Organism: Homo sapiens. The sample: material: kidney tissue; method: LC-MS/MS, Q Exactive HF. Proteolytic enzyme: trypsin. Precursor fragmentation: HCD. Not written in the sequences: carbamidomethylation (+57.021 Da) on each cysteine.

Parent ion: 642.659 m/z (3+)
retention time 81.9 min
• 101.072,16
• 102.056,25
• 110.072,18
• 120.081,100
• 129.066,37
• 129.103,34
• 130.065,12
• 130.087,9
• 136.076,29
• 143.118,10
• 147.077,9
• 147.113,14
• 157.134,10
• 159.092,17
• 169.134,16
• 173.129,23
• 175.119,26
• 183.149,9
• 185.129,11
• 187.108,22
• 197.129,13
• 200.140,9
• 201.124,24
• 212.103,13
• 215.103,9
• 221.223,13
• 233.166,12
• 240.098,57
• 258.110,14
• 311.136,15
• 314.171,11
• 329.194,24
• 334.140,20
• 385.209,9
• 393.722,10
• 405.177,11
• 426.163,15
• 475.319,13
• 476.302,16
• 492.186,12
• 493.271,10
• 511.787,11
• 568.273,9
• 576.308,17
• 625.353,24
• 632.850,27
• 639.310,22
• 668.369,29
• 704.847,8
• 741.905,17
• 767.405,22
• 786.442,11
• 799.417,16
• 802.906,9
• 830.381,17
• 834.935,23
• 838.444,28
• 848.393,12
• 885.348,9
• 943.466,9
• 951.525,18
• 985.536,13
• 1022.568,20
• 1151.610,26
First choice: EQADFAIEALAKATYER
Estimated probability: 0.70
Other candidates: EQADFALEALAKATYER (0.25)
Measured neutral mass: 1924.955 Da
Assigned peaks under the best match: 120.081 [F immonium], 240.098 [b2-H2O], 668.369 [y12++], 136.076 [Y immonium], 838.444 [y7], 632.850 [y11++], 175.119 [y1], 1151.610 [y10], 102.056 [a1], 834.935 [y15++], 639.310 [y5], 767.405 [y6], 334.140 [internal ADF], 1022.568 [y9], 951.525 [y8], 741.905 [y13++], 576.308 [y10++], 799.417 [y14++], 101.072 [Q immonium], 426.163 [b4-H2O], 311.136 [b3-H2O], 258.110 [b2], 185.129 [internal AI], 405.177 [internal ADFA], 314.171 [internal AIE], 511.787 [y9++], 157.134 [internal AI-CO], 802.906 [b15-H2O++], 200.140 [internal AK], 568.273 [y4], 385.209 [internal AIEA]